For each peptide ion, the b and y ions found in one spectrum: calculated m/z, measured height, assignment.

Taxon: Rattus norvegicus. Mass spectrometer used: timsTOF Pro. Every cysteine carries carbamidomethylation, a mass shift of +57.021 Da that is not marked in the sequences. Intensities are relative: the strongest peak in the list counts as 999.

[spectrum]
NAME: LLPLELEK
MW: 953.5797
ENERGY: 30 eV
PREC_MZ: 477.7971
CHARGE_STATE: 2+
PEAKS
- 227.175 (200) (b2)
- 276.155 (223) (y2)
- 389.239 (516) (y3)
- 518.282 (412) (y4)
- 631.366 (126) (y5)
- 728.419 (999) (y6)
- 841.503 (250) (y7)

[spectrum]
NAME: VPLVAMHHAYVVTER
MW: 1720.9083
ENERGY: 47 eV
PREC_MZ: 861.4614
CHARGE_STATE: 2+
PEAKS
- 310.213 (999) (b3)
- 409.281 (425) (b4)
- 480.318 (440) (b5)
- 504.278 (604) (y4)
- 603.346 (477) (y5)
- 611.359 (500) (b6)
- 748.417 (171) (b7)
- 766.409 (365) (y6)
- 837.446 (388) (y7)
- 885.476 (261) (b8)
- 956.513 (418) (b9)
- 974.505 (567) (y8)
- 1111.564 (947) (y9)
- 1119.577 (276) (b10)
- 1242.605 (477) (y10)

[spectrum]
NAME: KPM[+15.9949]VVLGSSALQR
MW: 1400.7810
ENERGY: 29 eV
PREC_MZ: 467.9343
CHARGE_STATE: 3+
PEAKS
- 303.178 (441) (y2)
- 331.185 (579) (y6++)
- 373.190 (292) (b3)
- 416.262 (392) (y3)
- 458.252 (132) (b9++)
- 472.259 (315) (b4)
- 487.299 (381) (y4)
- 571.327 (491) (b5)
- 574.331 (270) (y5)
- 637.350 (392) (y12++)
- 661.363 (999) (y6)
- 684.411 (132) (b6)
- 718.384 (326) (y7)
- 741.433 (226) (b7)
- 828.465 (215) (b8)
- 831.468 (464) (y8)

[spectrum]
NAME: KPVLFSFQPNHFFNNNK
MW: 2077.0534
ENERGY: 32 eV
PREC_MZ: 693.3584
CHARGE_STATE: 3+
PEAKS
- 325.223 (333) (b3)
- 438.307 (546) (b4)
- 460.722 (579) (y7++)
- 489.242 (140) (y4)
- 566.270 (673) (y9++)
- 585.376 (226) (b5)
- 636.310 (286) (y5)
- 703.834 (526) (y11++)
- 783.378 (293) (y6)
- 820.884 (519) (y13++)
- 852.438 (573) (b14++)
- 926.960 (999) (y15++)
- 975.487 (826) (y16++)
- 1044.588 (160) (b9)
- 1158.631 (333) (b10)

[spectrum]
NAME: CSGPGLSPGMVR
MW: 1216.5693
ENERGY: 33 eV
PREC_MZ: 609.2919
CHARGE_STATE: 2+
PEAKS
- 248.070 (175) (b2)
- 305.091 (269) (b3)
- 459.166 (125) (b5)
- 462.249 (46) (y4)
- 559.302 (914) (y5)
- 572.250 (278) (b6)
- 646.334 (999) (y6)
- 659.282 (194) (b7)
- 759.418 (247) (y7)
- 816.440 (420) (y8)
- 913.492 (643) (y9)
- 970.514 (406) (y10)
- 1043.465 (88) (b11)
- 1057.546 (101) (y11)

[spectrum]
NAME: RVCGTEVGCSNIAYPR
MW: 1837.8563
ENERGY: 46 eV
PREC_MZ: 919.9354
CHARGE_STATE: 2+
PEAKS
- 435.235 (999) (y3)
- 703.319 (128) (b6)
- 733.399 (251) (y6)
- 859.409 (240) (b8)
- 1106.472 (246) (b10)
- 1136.552 (56) (y10)
- 1404.636 (391) (b13)

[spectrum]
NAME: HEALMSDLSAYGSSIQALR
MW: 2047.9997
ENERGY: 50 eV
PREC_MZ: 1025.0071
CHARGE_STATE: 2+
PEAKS
- 267.109 (759) (b2)
- 288.203 (360) (y2)
- 338.146 (676) (b3)
- 359.240 (579) (y3)
- 451.230 (533) (b4)
- 487.299 (999) (y4)
- 582.270 (203) (b5)
- 669.302 (909) (b6)
- 774.447 (353) (y7)
- 784.329 (203) (b7)
- 831.468 (608) (y8)
- 897.413 (300) (b8)
- 984.445 (533) (b9)
- 994.532 (270) (y9)
- 1055.483 (218) (b10)
- 1065.569 (383) (y10)
- 1152.601 (263) (y11)
- 1265.685 (481) (y12)
- 1380.712 (631) (y13)
- 1467.744 (338) (y14)

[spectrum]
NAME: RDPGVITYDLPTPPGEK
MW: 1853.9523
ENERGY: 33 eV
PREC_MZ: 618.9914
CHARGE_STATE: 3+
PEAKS
- 272.135 (215) (b2)
- 333.177 (758) (y3)
- 363.195 (775) (y7++)
- 430.230 (508) (y4)
- 509.254 (379) (b9++)
- 525.278 (732) (b5)
- 527.282 (525) (y5)
- 628.330 (698) (y6)
- 638.362 (388) (b6)
- 725.383 (646) (y7)
- 739.410 (999) (b7)
- 790.409 (456) (b15++)
- 838.467 (396) (y8)
- 902.473 (456) (b8)
- 953.494 (336) (y9)
- 1017.500 (77) (b9)
- 1116.557 (663) (y10)
- 1130.584 (344) (b10)
- 1217.605 (439) (y11)

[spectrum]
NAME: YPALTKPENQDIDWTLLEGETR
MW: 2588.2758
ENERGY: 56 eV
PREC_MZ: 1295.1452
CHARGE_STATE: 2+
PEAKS
- 332.160 (566) (b3)
- 462.231 (566) (y4)
- 546.292 (166) (b5)
- 674.387 (999) (b6)
- 704.357 (766) (y6)
- 1370.695 (500) (b12)

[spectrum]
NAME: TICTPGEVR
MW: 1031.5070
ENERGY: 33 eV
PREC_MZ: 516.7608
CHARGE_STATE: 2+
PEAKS
- 215.139 (290) (b2)
- 460.251 (156) (y4)
- 557.304 (156) (y5)
- 658.352 (506) (y6)
- 818.383 (999) (y7)
- 931.467 (384) (y8)

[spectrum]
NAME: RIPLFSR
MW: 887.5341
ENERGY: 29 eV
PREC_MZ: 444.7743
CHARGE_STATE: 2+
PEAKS
- 262.151 (500) (y2)
- 270.192 (354) (b2)
- 409.219 (614) (y3)
- 480.329 (645) (b4)
- 522.303 (448) (y4)
- 619.356 (999) (y5)
- 627.398 (687) (b5)
- 714.430 (500) (b6)
- 732.440 (562) (y6)

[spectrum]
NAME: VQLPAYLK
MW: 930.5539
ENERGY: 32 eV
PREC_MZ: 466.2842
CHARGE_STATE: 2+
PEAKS
- 228.134 (479) (b2)
- 423.260 (298) (y3)
- 494.297 (275) (y4)
- 591.350 (999) (y5)
- 704.434 (240) (y6)
- 832.493 (333) (y7)

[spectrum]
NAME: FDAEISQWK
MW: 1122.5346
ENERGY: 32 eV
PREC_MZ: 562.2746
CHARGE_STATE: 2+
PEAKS
- 263.103 (413) (b2)
- 333.192 (699) (y2)
- 334.140 (999) (b3)
- 463.182 (398) (b4)
- 548.283 (924) (y4)
- 661.367 (548) (y5)
- 663.298 (323) (b6)
- 790.409 (383) (y6)
- 861.446 (593) (y7)
- 976.473 (518) (y8)
- 977.436 (195) (b8)

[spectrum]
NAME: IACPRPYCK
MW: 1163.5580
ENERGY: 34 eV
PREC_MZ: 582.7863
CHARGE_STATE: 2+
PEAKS
- 345.159 (435) (b3)
- 470.207 (971) (y3)
- 567.260 (601) (y4)
- 598.313 (490) (b5)
- 695.366 (462) (b6)
- 820.413 (870) (y6)
- 858.429 (444) (b7)
- 980.444 (453) (y7)
- 1018.460 (278) (b8)
- 1051.481 (999) (y8)